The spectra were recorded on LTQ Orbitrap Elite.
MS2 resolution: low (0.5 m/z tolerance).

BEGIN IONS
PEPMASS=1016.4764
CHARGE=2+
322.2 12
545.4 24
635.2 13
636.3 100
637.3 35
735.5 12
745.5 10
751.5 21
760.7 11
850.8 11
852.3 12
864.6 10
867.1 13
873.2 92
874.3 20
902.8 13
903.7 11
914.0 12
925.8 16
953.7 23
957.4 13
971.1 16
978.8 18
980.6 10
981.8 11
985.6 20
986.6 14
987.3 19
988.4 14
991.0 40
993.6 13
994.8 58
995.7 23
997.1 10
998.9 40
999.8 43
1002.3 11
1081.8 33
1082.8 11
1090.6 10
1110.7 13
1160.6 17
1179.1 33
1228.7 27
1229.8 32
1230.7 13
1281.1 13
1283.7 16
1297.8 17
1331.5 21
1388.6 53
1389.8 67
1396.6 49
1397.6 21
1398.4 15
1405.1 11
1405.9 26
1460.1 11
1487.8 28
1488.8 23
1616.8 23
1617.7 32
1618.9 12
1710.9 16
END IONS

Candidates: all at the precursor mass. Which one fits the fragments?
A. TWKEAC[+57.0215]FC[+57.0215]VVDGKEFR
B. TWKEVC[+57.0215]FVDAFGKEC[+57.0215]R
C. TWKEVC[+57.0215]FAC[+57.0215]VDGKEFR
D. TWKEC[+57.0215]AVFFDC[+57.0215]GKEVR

Candidate C. Matched b and y ions stand at 11 for A, 8 for B, 14 for C and 5 for D.

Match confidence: 0.99
Peak annotations:
y2: 322.2
b4: 545.4
y5: 636.3
y5 iso1: 637.3
y6: 751.5
y14^2: 873.2
y8-NH3: 993.6
y9: 1081.8
y9 iso1: 1082.8
y10: 1228.7
y11: 1388.6
b11: 1396.6
b11 iso1: 1397.6
y12: 1487.8
y12 iso1: 1488.8
y13: 1616.8
b14: 1710.9